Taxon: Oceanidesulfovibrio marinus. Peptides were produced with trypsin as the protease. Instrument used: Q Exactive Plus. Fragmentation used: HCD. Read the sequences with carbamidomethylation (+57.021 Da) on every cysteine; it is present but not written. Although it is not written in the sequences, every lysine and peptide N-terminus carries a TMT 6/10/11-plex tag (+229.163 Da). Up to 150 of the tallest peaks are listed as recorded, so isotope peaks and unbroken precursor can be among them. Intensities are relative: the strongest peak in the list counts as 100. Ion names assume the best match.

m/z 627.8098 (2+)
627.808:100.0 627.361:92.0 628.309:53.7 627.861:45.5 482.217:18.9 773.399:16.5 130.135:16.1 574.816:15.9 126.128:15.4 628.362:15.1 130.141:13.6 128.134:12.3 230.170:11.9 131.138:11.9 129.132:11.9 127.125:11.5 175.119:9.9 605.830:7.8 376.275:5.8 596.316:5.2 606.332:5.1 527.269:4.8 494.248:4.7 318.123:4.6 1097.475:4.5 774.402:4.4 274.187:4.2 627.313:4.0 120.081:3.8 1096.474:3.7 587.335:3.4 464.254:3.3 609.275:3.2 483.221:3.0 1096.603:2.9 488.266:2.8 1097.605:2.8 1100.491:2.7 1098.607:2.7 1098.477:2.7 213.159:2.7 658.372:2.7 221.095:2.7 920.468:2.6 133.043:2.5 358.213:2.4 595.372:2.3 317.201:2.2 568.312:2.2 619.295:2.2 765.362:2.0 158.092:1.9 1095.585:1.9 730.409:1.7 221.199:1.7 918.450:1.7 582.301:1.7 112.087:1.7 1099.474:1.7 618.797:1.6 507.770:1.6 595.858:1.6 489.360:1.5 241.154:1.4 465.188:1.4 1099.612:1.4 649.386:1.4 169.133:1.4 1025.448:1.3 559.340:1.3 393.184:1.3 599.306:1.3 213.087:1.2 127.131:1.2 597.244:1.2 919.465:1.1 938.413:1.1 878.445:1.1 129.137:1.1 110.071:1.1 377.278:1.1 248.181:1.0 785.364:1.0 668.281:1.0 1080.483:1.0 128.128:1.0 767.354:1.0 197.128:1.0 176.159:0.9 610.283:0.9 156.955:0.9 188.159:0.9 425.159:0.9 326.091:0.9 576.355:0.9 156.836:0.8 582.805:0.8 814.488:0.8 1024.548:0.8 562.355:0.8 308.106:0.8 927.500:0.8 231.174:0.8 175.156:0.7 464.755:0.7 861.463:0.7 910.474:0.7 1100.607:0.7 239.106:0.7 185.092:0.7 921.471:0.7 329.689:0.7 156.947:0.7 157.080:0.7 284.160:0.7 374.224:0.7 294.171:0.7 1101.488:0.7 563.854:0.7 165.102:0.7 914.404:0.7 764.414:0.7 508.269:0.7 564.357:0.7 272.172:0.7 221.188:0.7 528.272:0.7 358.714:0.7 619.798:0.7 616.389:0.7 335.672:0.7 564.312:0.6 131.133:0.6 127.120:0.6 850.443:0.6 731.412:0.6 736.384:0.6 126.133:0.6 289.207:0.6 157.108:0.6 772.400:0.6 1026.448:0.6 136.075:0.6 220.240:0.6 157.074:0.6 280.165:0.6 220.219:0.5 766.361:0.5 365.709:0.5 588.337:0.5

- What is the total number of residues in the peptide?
  A total of 9 residues.

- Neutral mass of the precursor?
  Result 1253.605 Da; calc: (m/z − 1.00728) × 2.

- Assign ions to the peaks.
  175.119 y1
482.217 y3
597.244 y4
668.281 y5
767.354 y6
938.413 y8
317.201 b1
374.224 b2
488.266 b3
587.335 b4
658.372 b5
773.399 b6
920.468 b7
157.108 y1-18
158.092 y1-17
318.123 y2-17
465.188 y3-17
289.207 a1
559.340 a4
618.797 p-18^2+
619.295 p-17^2+
627.808 p^2+
112.087 imm. R-17
120.081 imm. F
133.043 imm. C(cam)
230.170 tag ion
126.128 reporter
126.133 reporter
127.120 reporter
127.125 reporter
127.131 reporter
128.128 reporter
128.134 reporter
129.132 reporter
129.137 reporter
130.135 reporter
130.141 reporter
131.133 reporter
131.138 reporter
231.174 tag ion isotope
483.221 y3 isotope
588.337 b4 isotope
619.798 p-17^2+ isotope
628.309 p^2+ isotope
774.402 b6 isotope
921.471 b7 isotope

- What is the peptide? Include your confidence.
  SGNVADFCR, probability 99%

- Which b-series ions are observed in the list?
  b1, b2, b3, b4, b5, b6 and b7.

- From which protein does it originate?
  Glucans biosynthesis glucosyltransferase H (mdoH, A0ABX6NKJ7), residues 260 to 268 (not unique: other genes encoding it, 1).

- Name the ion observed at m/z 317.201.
  The annotation at m/z 317.201 is b1, which stands for the first residue (S), charge 1+.